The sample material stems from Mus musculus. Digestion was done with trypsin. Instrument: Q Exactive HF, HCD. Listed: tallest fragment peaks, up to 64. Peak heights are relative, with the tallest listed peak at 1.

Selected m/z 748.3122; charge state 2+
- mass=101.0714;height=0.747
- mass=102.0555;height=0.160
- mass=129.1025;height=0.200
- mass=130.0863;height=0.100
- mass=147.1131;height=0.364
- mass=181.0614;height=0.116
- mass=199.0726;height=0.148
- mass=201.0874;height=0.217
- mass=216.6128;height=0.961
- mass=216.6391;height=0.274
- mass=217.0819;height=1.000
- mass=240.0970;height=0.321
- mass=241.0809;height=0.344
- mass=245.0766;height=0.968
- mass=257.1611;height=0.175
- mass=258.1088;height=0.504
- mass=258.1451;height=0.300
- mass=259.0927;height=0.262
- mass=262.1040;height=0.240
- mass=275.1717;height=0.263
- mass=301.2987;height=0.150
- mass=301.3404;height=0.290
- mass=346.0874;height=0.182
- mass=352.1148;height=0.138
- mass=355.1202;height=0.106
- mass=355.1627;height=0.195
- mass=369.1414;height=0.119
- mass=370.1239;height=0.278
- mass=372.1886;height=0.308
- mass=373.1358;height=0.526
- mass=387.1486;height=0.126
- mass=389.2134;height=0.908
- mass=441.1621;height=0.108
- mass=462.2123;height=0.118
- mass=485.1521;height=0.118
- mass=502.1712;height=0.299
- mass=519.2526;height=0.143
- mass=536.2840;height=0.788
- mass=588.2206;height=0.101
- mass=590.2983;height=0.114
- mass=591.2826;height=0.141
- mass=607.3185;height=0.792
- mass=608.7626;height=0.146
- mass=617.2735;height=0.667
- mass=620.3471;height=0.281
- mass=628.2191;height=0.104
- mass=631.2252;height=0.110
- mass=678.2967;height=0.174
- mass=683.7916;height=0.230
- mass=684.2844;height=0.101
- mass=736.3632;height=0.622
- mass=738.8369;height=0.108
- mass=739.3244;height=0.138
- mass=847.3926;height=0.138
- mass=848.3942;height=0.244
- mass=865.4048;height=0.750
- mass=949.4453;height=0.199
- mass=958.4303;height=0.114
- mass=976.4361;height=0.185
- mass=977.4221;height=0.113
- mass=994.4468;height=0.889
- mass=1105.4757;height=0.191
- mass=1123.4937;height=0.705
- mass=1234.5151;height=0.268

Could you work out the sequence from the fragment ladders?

Taking the precursor at m/z 748.3122 with its charge of 2+, we get a neutral mass of 1494.610 Da.

Reading from the C-terminal end, the y series starts at water plus a proton (19.018):
y1 147.1131: +128.0953 = K
y2 275.1717: +128.0586 = Q
y3 389.2134: +114.0417 = N
y4 536.2840: +147.0706 = F
y5 607.3185: +71.0345 = A
y6 736.3632: +129.0447 = E
y7 865.4048: +129.0416 = E
y8 994.4468: +129.0420 = E
y9 1123.4937: +129.0469 = E
The gap from the last y ion to the whole peptide (MH+) is 372.12, which corresponds to an unassigned stretch

Start at 1.007 (a proton) and follow the b series from the N-terminus:
b2 245.0766: +244.0693 = perhaps D + E, or M(+15.99) + P (order unknown)
b3 373.1358: +128.0592 = Q
b5 631.2252: +258.0894 = a gap consistent with E + E

Together the steps give <gap 244.0693>QEEEEAFNQK, with each open stretch written as its mass.

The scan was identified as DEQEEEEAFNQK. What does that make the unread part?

244.0693 Da is DE, whose residues add up to 244.070.
The whole peptide comes to 1494.611 Da, against 1494.610 measured.

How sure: firm
Fragment matches:
y1: 147.1131
y2: 275.1717
y3: 389.2134
y4: 536.2840
y5: 607.3185
y6: 736.3632
y7: 865.4048
y8: 994.4468
y9: 1123.4937
b2: 245.0766
b3: 373.1358
b5: 631.2252
y1-H2O: 129.1025
y1-NH3: 130.0863
y2-H2O: 257.1611
y2-NH3: 258.1451
y3-NH3: 372.1886
y4-NH3: 519.2526
y5-NH3: 590.2983
y7-H2O: 847.3926
y8-H2O: 976.4361
y8-NH3: 977.4221
y9-H2O: 1105.4757
y10-NH3: 1234.5151
y10-H2O 2+: 617.2735
b3-H2O: 355.1202
b4-NH3: 485.1521
a2: 217.0819
EA internal: 201.0874
EQ-H2O internal: 240.0970
EE-H2O internal: 241.0809
EQ internal: 258.1088
EE internal: 259.0927
EQE-H2O internal: 369.1414
EQE internal: 387.1486
imm. Q: 101.0714
imm. E: 102.0555